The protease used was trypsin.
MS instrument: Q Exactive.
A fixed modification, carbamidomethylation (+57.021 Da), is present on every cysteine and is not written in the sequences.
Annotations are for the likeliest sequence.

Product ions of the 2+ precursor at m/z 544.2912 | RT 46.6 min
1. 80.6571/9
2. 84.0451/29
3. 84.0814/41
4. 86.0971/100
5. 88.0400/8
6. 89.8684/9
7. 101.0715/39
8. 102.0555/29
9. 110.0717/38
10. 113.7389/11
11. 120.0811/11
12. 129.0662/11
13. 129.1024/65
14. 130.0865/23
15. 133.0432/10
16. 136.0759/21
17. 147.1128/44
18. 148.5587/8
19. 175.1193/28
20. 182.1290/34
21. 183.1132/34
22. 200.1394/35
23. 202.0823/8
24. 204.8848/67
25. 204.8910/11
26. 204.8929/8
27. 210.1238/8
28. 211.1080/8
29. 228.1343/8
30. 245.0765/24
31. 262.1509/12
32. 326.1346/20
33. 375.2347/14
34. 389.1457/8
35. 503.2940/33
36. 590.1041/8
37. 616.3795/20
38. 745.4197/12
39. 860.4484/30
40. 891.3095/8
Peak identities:
  175.1193 y1 +R
  262.1509 y2 +S
  375.2347 y3 +I
  503.2940 y4 +Q
  616.3795 y5 +L
  745.4197 y6 +E
  860.4484 y7 +D
  228.1343 b2 +QV
  210.1238 b2-H2O
  211.1080 b2-NH3
  326.1346 b3-NH3
  101.0715 a1
  200.1394 a2
  84.0451 imm. E-H2O
  86.0971 imm. L/I
  88.0400 imm. D
  102.0555 imm. E
Sequences that fit:
1. QVDELQISR: very strong, 99%
Monoisotopic mass: 1086.5669 Da; Mass error: +0.8 ppm; Intensity explained: 46%; Bonds covered: 7 of 8